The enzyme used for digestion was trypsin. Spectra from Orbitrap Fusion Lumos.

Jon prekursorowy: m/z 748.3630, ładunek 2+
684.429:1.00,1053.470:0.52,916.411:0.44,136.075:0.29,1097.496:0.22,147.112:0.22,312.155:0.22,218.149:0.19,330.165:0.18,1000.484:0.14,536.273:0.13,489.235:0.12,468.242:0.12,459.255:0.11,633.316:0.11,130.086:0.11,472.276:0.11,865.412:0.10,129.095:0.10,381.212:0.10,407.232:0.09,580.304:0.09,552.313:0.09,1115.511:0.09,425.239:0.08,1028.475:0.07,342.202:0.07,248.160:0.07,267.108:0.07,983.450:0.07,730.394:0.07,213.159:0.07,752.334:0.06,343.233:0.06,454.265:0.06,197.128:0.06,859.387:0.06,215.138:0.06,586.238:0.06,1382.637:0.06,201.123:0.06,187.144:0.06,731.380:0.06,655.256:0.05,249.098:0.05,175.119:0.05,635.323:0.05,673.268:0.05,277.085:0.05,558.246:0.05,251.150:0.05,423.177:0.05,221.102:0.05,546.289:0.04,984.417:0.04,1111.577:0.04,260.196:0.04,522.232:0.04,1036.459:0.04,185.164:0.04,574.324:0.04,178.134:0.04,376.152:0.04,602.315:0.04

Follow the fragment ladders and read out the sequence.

Precursor: m/z 748.3630; charge: 2+; neutral mass: 1494.711 Da.

Reading from the C-terminal end, the y series starts at water plus a proton (19.018):
y1 147.112: +128.094 = K
y2 218.149: +71.037 = A
y3 381.212: +163.063 = Y
y4 468.242: +87.030 = S
y ion 859.387: +391.145 = an unassigned stretch
y ion 916.411: +57.024 = G
y ion 1053.470: +137.059 = H
y ion 1382.637: +329.167 = an unassigned stretch
Going from the last y ion to the whole peptide (MH+): 113.08 = L/I

From the N-terminus, the b series, with one proton (1.007) as its origin:
b2 215.138: +214.131 = a gap that could be L/I + T
b3 330.165: +115.027 = D
b5 580.304: +250.139 = a gap that could be H + L/I
b ion 865.412: +285.108 = an unassigned stretch
b ion 1028.475: +163.063 = Y
b ion 1115.511: +87.036 = S
Between the last b ion and the whole peptide (MH+ - H2O): 362.20 = an unassigned stretch

The complement of y 1382.637 lies 101.05 from b 215.138: T
The complement of y 1053.470 lies 113.09 from b 330.165: L/I
The complement of y 859.387 lies 228.07 from b 865.412: maybe N + N

Together the steps give LTDLHG{228.07}YSYAK, with each open stretch written as its mass. L is written for L/I.

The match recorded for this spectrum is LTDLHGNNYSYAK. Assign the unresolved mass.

NN accounts for the 228.07 gap (calc. 228.086).
Calculated mass 1494.710 Da; observed 1494.711 Da.

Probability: 99%
Peaks accounted for: y_1-NH3 at 130.09, Y immonium at 136.08, y_1 at 147.11, a_2 at 187.14, b_2-H2O at 197.13, y_2-NH3 at 201.12, b_2 at 215.14, y_2 at 218.15, int(LH) at 251.15, b_3-H2O at 312.16, b_3 at 330.17, y_3 at 381.21, b_4-H2O at 425.24, y_4 at 468.24, a_5 at 552.31, b_5 at 580.30, y_7 at 859.39, b_8 at 865.41, y_8 at 916.41, a_9 at 1000.48, b_9 at 1028.48, y_9 at 1053.47, b_10-H2O at 1097.50, b_10 at 1115.51, y_12 at 1382.64